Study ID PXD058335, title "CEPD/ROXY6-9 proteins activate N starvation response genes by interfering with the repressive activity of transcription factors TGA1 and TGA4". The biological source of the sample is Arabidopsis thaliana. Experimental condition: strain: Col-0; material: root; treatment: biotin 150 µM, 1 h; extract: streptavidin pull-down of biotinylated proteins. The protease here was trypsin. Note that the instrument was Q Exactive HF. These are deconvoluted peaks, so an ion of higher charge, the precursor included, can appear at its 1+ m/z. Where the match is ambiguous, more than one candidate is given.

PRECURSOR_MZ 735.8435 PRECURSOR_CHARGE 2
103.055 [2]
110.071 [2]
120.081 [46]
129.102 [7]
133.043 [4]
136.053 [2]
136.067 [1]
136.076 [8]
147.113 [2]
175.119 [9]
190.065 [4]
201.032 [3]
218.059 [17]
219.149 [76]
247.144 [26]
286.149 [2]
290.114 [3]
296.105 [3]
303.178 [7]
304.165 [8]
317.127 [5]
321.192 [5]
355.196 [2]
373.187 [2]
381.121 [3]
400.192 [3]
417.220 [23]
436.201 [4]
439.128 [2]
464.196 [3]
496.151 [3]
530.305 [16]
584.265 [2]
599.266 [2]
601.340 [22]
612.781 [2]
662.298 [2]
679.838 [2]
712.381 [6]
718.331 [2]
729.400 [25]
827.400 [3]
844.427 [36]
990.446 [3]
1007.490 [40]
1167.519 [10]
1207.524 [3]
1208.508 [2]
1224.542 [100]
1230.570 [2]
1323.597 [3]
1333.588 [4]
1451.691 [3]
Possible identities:
#1 FVGC[+57.0215]YDQALNQR | confident
Modified residues: carbamidomethylation on C4
Calculated mass: 1469.6721 Da
Error: +0.2 ppm
Measured neutral mass: 1469.672 Da
Order not shown by the fragments: F1-V2
Identified fragments:
103.055 [2] n/a
110.071 [2] n/a
120.081 [46] imm(F)
129.102 [7] n/a
133.043 [4] imm(C(cam))
136.053 [2] n/a
136.067 [1] n/a
136.076 [8] imm(Y)
147.113 [2] n/a
175.119 [9] y1+
190.065 [4] GC[+57.0215]-CO internal
201.032 [3] n/a
218.059 [17] GC[+57.0215] internal
219.149 [76] a2+
247.144 [26] b2+
286.149 [2] n/a
290.114 [3] n/a
296.105 [3] n/a
303.178 [7] y2+
304.165 [8] b3+
317.127 [5] VGC[+57.0215] internal
321.192 [5] n/a
355.196 [2] n/a
373.187 [2] n/a
381.121 [3] GC[+57.0215]Y internal
400.192 [3] y3-NH3+
417.220 [23] y3+
436.201 [4] a4+
439.128 [2] C[+57.0215]YD internal
464.196 [3] b4+
496.151 [3] GC[+57.0215]YD internal
530.305 [16] y4+
584.265 [2] y9++
599.266 [2] n/a
601.340 [22] y5+
612.781 [2] y10++
662.298 [2] n/a
679.838 [2] n/a
712.381 [6] n/a
718.331 [2] n/a
729.400 [25] y6+
827.400 [3] y7-NH3+
844.427 [36] y7+
990.446 [3] n/a
1007.490 [40] y8+
1167.519 [10] y9+
1207.524 [3] y10-NH3+
1208.508 [2] n/a
1224.542 [100] y10+
1230.570 [2] n/a
1323.597 [3] n/a
1333.588 [4] n/a
1451.691 [3] n/a